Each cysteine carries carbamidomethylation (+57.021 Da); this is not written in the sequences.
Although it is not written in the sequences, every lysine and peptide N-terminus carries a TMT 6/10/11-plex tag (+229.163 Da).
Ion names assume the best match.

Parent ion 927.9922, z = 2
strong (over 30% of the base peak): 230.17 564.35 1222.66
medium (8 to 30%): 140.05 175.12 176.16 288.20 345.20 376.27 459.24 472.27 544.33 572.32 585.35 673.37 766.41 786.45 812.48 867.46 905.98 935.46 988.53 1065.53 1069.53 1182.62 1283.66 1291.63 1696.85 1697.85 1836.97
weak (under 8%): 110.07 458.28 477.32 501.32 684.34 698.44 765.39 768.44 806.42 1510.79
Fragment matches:
376.27,y1 +K
477.32,y2 +T
564.35,y3 +S
766.41,y5 +SD
867.46,y6 +T
1069.53,y7 +W(ox)
1182.62,y8 +L
1283.66,y9 +T
1510.79,y11 +NL
345.20,b1 +D
459.24,b2 +N
572.32,b3 +L
673.37,b4 +T
786.45,b5 +L
988.53,b6 +W(ox)
1291.63,b9 +TSD
768.44,b5-H2O
544.33,a3
230.17,intact tag
Call: DNLTLW(ox)TSDSTK - 90%
Theoretical neutral mass: 1853.9777 Da
Mass error: -4.2 ppm
Intensity explained: 51%
Cleavages seen: 10 of 11
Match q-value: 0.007
Protein match: 14-3-3 domain-containing protein (NEMVEDRAFT_v1g104509, A7S4S2)
Location: 226-237
Taxon: Nematostella vectensis
Observed mass: 1853.970 Da
Stretches of unproven order: S8-D9

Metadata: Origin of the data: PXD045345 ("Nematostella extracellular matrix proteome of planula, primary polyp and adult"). The origin of the sample is Nematostella vectensis. The sample: material: decellularized mesoglea (extracellular matrix). Enzyme: trypsin. Tandem mass spectra were obtained on Q Exactive.